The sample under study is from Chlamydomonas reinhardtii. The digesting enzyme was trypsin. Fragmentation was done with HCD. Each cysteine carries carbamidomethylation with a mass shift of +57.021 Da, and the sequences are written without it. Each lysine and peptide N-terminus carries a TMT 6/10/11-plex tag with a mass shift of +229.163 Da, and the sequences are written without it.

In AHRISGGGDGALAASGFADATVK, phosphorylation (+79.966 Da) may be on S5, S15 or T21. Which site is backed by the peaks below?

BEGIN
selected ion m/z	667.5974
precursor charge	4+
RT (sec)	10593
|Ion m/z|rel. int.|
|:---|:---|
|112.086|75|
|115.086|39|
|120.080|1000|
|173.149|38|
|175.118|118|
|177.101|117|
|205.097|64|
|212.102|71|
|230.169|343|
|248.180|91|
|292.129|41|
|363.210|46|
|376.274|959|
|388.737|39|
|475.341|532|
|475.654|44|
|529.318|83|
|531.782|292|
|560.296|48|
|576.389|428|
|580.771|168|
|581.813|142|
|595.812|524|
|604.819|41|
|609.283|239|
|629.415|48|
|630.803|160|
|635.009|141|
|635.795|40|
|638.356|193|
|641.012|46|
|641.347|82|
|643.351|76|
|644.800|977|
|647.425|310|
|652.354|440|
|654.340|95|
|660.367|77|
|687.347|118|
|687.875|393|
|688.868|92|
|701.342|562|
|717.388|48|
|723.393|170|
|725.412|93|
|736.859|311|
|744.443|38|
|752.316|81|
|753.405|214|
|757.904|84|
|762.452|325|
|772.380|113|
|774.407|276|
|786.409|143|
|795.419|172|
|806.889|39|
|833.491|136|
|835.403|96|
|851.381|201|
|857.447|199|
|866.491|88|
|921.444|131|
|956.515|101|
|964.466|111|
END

The site of modification is S5; the peptide is AHRIS(+79.97)GGGDGALAASGFADATVK. Take b(11)^2 at 644.800, b(12)^2 at 701.342 and b(13)^2 at 736.859: this evidence fits S5 and not S15. S5 accounts for y(3) at 576.389, b(11)^2 at 644.800 and b(12)^2 at 701.342, which T21 cannot do.

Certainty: secure
Peak labels: 112.086 R-NH3 immonium, 120.080 F immonium, 177.101 internal-GF-CO, 205.097 internal-GF, 230.169 cleaved tag, 292.129 internal-SGF, 376.274 y(1), 388.737 b(5)-H3PO4^2, 475.341 y(2), 531.782 b(9)-H3PO4^2, 560.296 b(10)-H3PO4^2, 576.389 y(3), 580.771 b(9)^2, 595.812 b(11)-H3PO4^2, 609.283 b(10)^2, 629.415 y(4)-H2O, 635.795 b(11)-H2O^2, 644.800 b(11)^2, 647.425 y(4), 652.354 b(12)-H3PO4^2, 687.875 b(13)-H3PO4^2, 701.342 b(12)^2, 717.388 y(13)-NH3^2, 723.393 b(14)-H3PO4^2, 736.859 b(13)^2, 744.443 y(5)-H2O, 762.452 y(5), 772.380 b(14)^2, 795.419 b(16)-H3PO4^2, 806.889 b(15)-H2O^2, 833.491 y(6), 835.403 b(16)-H2O^2